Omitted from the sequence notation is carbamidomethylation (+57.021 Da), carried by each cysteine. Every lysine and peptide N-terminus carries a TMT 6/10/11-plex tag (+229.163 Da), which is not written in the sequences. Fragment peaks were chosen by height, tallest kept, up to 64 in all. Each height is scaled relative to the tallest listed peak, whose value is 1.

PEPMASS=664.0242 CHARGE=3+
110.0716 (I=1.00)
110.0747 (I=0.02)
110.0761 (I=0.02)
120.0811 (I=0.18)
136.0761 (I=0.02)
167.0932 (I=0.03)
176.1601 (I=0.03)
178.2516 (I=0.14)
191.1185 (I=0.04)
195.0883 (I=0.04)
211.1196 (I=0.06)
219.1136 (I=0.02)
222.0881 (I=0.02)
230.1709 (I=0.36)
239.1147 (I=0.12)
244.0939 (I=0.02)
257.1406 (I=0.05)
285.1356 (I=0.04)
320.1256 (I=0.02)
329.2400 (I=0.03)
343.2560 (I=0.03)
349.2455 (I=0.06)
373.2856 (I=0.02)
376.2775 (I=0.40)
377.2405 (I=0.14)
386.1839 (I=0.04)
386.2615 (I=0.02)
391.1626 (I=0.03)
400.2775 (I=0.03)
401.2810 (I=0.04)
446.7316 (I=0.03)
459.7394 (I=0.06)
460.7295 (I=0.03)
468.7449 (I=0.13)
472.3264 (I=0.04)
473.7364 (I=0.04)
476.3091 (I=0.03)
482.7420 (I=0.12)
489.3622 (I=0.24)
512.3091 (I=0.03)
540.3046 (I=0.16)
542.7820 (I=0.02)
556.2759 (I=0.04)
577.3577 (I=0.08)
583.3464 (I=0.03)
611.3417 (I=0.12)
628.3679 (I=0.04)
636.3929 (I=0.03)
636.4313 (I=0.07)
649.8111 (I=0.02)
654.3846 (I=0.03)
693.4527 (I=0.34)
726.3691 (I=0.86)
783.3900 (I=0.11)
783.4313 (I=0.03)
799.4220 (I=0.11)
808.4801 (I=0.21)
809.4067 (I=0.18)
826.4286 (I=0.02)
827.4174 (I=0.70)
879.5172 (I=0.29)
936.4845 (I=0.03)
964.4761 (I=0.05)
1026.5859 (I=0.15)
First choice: FYADTHFADGFIK [0.99]
Modified residues: only the fixed ones; Elemental formula: C90[13C]8H138N18[15N]2O24; Matched intensity: 84%; From protein: ABC3 transporter permease protein domain-containing protein (Dhaf_4677, B8FXS3); Protein positions: 50-62; Organism: Desulfitobacterium hafniense; Precursor neutral mass: 1989.051 Da; Residues the ladder does not order: none
Fragment assignments: 110.0716 is H immonium | 120.0811 is F immonium | 136.0761 is Y immonium | 191.1185 is FA-CO internal | 211.1196 is TH-CO internal | 219.1136 is FA internal | 230.1709 is intact tag | 239.1147 is TH internal | 244.0939 is ADG internal | 257.1406 is HF-CO internal | 285.1356 is HF internal | 320.1256 is DGF internal | 349.2455 is a1 | 376.2775 is y1 | 377.2405 is b1 | 386.1839 is THF internal | 391.1626 is FADG internal | 473.7364 is b6-H2O(2+) | 482.7420 is b6(2+) | 489.3622 is y2 | 512.3091 is a2 | 540.3046 is b2 | 556.2759 is b7(2+) | 583.3464 is a3 | 611.3417 is b3 | 636.4313 is y3 | 693.4527 is y4 | 726.3691 is b4 | 799.4220 is a5 | 808.4801 is y5 | 809.4067 is b5-H2O | 827.4174 is b5 | 879.5172 is y6 | 936.4845 is a6 | 964.4761 is b6 | 1026.5859 is y7

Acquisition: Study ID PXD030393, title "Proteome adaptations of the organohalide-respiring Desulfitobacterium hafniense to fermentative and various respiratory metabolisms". The sample was taken from Desulfitobacterium hafniense DCB-2. The sample: strain: DCB-2; material: cells; extract: OFF-Gel peptide fraction; fraction: 05. Protease: trypsin. Instrument: Orbitrap Fusion Lumos (fragmentation by HCD).